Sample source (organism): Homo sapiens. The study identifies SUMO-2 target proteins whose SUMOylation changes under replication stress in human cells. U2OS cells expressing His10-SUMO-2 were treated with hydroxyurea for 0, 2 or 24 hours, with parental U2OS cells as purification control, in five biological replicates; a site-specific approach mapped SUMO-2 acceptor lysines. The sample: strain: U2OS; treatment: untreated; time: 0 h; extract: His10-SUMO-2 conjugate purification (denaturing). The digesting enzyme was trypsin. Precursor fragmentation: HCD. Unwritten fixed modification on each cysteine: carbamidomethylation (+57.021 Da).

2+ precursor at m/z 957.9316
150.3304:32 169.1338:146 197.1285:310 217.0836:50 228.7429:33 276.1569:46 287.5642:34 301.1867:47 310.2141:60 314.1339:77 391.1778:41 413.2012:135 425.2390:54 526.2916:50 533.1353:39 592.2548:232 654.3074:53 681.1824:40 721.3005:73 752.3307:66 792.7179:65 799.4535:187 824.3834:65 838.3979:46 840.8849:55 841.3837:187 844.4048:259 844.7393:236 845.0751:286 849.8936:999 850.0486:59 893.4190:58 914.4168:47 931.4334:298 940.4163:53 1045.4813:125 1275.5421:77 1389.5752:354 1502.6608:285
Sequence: SEPVINN[Deamidated]DNPLESNDEK
How sure: strong, 85%
Lower-ranked matches: SEPVIN[Deamidated]NDNPLESNDEK (very weak, 10%)
Modifications: deamidation on N7
Elemental formula: C78H123N21O35
Share of listed intensity explained: 69%
Protein: Nuclear autoantigen Sp-100 (SP100, P23497)
Organism: Homo sapiens
Marked peaks, assuming the first: 849.8936 is y15++, 1389.5752 is y12, 197.1285 is internal PV, 931.4334 is y8, 1502.6608 is y13, 592.2548 is y5, 841.3837 is y15-NH3++, 169.1338 is internal PV-CO, 413.2012 is b4, 1045.4813 is y9, 314.1339 is b3, 1275.5421 is y11, 721.3005 is y6, 310.2141 is internal PVI, 840.8849 is y15-H2O++, 654.3074 is internal PVINN[Deamidated]D, 526.2916 is b5, 217.0836 is b2, 914.4168 is y16++, 276.1569 is y2, 391.1778 is y3